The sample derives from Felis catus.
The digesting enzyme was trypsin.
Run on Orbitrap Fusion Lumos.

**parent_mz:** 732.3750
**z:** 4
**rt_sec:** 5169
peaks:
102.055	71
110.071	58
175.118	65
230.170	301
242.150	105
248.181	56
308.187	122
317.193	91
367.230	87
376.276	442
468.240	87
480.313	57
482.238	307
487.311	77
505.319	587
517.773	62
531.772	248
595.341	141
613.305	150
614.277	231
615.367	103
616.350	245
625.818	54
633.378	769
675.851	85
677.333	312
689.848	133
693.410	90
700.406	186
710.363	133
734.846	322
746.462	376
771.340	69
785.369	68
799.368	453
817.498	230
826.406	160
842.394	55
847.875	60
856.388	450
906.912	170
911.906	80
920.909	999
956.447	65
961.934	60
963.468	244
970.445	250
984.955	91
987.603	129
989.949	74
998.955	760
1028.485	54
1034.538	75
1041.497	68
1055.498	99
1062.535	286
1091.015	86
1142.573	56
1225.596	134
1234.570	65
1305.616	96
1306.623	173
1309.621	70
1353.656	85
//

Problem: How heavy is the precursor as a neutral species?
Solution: The expression (m/z − 1.00728) × 4 evaluates to 2925.471 Da.

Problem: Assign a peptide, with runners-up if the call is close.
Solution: [+229.1629]-HIDC[+57.0215]AHVYQN[+0.9840]ENEVGLAIQEK[+229.1629]
Posterior probability: 0.98
Close rivals: n/a

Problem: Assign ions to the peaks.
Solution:
- y1, 376.28
- y2, 505.32
- y3, 633.38
- y3^2, 317.19
- y4, 746.46
- y5, 817.50
- y7, 987.60
- b1, 367.23
- b2, 480.31
- b3, 595.34
- b5, 826.41
- b6, 963.47
- b6^2, 482.24
- b7, 1062.54
- b7^2, 531.77
- b8, 1225.60
- b8^2, 613.31
- b9, 1353.66
- b9^2, 677.33
- b10^2, 734.85
- b11^2, 799.37
- b12^2, 856.39
- b13^2, 920.91
- b13^3, 614.28
- b14^2, 970.45
- b15^2, 998.96
- b16^2, 1055.50
- b17^2, 1091.02
- y2-18, 487.31
- y3-18, 615.37
- y3-17, 616.35
- y3-18^2, 308.19
- b12-17^2, 847.88
- b13-18^2, 911.91
- b14-17^2, 961.93
- b15-18^2, 989.95
- a7, 1034.54
- IQ internal, 242.15
- imm(E), 102.06
- imm(H), 110.07
- intact tag, 230.17

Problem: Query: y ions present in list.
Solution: y1, y2, y3, y4, y5 and y7.

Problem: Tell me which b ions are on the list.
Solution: b1, b2, b3, b5, b6, b7, b8, b9, b10, b11, b12, b13, b14, b15, b16 and b17.

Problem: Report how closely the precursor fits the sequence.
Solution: m/z calculated: 732.3747. Resulting error: +0.4 ppm.